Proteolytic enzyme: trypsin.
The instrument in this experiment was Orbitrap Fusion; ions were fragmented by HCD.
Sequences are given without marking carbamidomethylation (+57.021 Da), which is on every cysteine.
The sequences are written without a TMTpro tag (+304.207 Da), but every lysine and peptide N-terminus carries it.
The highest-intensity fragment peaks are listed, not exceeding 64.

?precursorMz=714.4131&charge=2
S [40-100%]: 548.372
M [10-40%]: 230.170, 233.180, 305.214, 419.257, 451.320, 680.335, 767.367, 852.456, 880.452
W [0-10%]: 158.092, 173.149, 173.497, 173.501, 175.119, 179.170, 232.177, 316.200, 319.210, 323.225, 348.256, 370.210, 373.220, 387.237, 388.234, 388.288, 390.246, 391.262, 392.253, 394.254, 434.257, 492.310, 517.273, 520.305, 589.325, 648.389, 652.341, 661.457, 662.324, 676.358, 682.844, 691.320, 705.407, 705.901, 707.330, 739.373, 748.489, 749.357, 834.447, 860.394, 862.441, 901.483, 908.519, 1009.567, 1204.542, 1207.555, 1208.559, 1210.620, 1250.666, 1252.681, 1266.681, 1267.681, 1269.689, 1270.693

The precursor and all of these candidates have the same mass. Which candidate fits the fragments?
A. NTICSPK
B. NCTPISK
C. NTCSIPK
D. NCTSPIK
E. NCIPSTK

C
The matched b and y ions number 7 for A, 5 for B, 11 for C, 7 for D and 3 for E.

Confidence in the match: confident, 99%
Labelled peaks: 305.214 tag ion, 391.262 a1, 419.257 b1, 451.320 y1, 492.310 a2, 520.305 b2, 548.372 y2, 652.341 a3, 661.457 y3, 662.324 b3-18, 680.335 b3, 705.407 prec-18^2+, 705.901 prec-17^2+, 739.373 a4, 748.489 y4, 749.357 b4-18, 767.367 b4, 852.456 a5, 862.441 b5-18, 880.452 b5, 908.519 y5, 1009.567 y6